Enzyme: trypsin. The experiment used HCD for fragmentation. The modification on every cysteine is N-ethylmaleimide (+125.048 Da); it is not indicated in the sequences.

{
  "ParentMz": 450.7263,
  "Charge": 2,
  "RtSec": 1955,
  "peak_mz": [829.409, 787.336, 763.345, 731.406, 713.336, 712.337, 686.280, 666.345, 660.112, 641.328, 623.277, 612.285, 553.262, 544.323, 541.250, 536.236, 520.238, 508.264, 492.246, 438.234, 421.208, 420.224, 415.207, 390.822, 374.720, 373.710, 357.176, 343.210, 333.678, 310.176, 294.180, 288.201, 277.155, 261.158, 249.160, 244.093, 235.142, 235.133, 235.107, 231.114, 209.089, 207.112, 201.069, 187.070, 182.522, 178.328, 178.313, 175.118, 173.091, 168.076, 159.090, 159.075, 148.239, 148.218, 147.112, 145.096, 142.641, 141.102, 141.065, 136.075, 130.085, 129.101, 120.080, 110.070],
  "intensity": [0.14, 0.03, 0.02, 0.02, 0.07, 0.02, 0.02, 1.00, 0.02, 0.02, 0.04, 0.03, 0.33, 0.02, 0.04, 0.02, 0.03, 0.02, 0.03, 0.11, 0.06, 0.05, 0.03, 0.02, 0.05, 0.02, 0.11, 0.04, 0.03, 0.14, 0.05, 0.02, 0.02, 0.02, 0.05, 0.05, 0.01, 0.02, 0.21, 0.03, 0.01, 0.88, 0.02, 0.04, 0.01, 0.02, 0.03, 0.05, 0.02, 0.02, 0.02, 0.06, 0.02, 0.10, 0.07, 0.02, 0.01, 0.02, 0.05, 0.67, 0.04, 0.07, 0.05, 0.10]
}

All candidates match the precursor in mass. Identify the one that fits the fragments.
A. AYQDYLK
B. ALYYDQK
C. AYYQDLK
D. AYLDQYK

D, that is, AYLDQYK.

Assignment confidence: near certain
Peaks accounted for:
* 147.11 = y1
* 310.18 = y2
* 438.23 = y3
* 553.26 = y4
* 666.35 = y5
* 333.68 = y5^2
* 829.41 = y6
* 415.21 = y6^2
* 235.11 = b2
* 129.10 = y1-18
* 130.09 = y1-17
* 420.22 = y3-18
* 421.21 = y3-17
* 536.24 = y4-17
* 207.11 = a2
* 244.09 = int. DQ
* 249.16 = int. YL-28
* 277.16 = int. YL
* 357.18 = int. LDQ
* 520.24 = int. YLDQ
* 136.08 = imm(Y)